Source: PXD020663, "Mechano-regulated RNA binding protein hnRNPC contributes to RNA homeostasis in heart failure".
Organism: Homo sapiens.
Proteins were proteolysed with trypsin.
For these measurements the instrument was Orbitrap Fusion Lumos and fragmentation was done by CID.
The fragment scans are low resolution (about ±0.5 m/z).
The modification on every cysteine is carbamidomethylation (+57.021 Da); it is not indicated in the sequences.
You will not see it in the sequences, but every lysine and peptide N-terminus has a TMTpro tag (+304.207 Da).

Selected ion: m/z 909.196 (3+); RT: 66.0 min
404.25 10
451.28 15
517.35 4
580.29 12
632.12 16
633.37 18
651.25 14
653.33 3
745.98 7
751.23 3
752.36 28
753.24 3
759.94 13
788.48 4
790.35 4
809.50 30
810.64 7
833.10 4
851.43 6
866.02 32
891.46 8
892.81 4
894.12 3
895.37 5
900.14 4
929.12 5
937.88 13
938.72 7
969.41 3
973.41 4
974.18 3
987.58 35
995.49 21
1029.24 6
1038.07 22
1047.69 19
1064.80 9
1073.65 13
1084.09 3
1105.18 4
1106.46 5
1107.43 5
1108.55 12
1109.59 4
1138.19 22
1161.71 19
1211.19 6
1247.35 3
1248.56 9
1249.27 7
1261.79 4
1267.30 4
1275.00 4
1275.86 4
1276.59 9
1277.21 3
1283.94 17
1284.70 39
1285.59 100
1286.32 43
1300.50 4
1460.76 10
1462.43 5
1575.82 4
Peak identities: 404.25 -> b1, 451.28 -> y1, 517.35 -> b2, 580.29 -> y2, 633.37 -> b9^2 or y3-H2O, 651.25 -> y3, 752.36 -> y4, 753.24 -> y4 iso1, 759.94 -> b12^2, 788.48 -> b4, 809.50 -> b13^2, 851.43 -> y5, 866.02 -> b14^2, 891.46 -> y6-NH3, 929.12 -> b16-H2O^2, 937.88 -> b16^2, 969.41 -> y17^2, 987.58 -> b17^2, 995.49 -> y7, 1038.07 -> b18^2, 1047.69 -> y18^2, 1064.80 -> b19-H2O^2, 1073.65 -> b19^2, 1105.18 -> y19^2, 1108.55 -> y8, 1109.59 -> y8 iso1, 1138.19 -> b20^2, 1161.71 -> y20^2, 1248.56 -> b9-NH3, 1460.76 -> y12
Top candidate: VLDRPGPPEGPVVISGVTAEK (almost certain, 99%)
Mods: only the fixed ones
Molecular formula: C110[13C]14H207N27[15N]4O36
Share of listed intensity explained: 54%
Bond coverage: 13 of 20
Protein match: Titin (TTN, Q8WZ42)
Species: Homo sapiens
Measured neutral mass: 2724.566 Da